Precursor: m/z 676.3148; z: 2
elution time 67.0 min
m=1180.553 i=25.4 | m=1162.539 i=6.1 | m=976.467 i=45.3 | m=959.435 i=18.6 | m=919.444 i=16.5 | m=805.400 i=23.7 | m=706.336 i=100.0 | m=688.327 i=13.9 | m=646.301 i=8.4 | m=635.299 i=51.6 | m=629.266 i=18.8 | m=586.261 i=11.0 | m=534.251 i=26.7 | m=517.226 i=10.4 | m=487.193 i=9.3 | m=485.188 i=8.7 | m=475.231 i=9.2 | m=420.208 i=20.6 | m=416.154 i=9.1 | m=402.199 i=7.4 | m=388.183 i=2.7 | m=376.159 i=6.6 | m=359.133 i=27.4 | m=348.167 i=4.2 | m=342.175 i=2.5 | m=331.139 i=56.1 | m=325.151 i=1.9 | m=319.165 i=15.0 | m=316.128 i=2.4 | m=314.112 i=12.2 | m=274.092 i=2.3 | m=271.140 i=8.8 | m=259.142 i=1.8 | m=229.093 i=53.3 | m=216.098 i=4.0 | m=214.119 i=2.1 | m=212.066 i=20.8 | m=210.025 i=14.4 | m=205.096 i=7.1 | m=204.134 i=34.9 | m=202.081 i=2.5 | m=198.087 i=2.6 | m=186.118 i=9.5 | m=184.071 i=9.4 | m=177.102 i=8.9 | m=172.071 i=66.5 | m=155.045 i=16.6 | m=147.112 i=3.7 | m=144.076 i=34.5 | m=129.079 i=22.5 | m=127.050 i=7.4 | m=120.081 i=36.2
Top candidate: [Carbamyl]-QGFGNVATNTDGK, 0.60
Fragment matches:
immonium F 120.081
a1 144.076
y1 147.112
b1 172.071
GF-CO internal 177.102
TN-H2O internal 198.087
y2 204.134
GF internal 205.096
b2-NH3 212.066
NV internal 214.119
TN internal 216.098
b2 229.093
GNV internal 271.140
y3 319.165
GNVA internal 342.175
a3 348.167
b3-NH3 359.133
b3 376.159
ATNT internal 388.183
y4-H2O 402.199
b4-NH3 416.154
y4 420.208
y5-NH3 517.226
y5 534.251
b6-NH3 629.266
y6 635.299
b6 646.301
y7-H2O 688.327
y7 706.336
y8 805.400
y9 919.444
y10-NH3 959.435
y10 976.467
y12-H2O 1162.539
y12 1180.553

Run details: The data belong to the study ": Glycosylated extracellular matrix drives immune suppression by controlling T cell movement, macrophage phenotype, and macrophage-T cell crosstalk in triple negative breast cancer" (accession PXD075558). Source species: Homo sapiens. Peptides were produced with trypsin as the protease. Analysis was carried out on Q Exactive.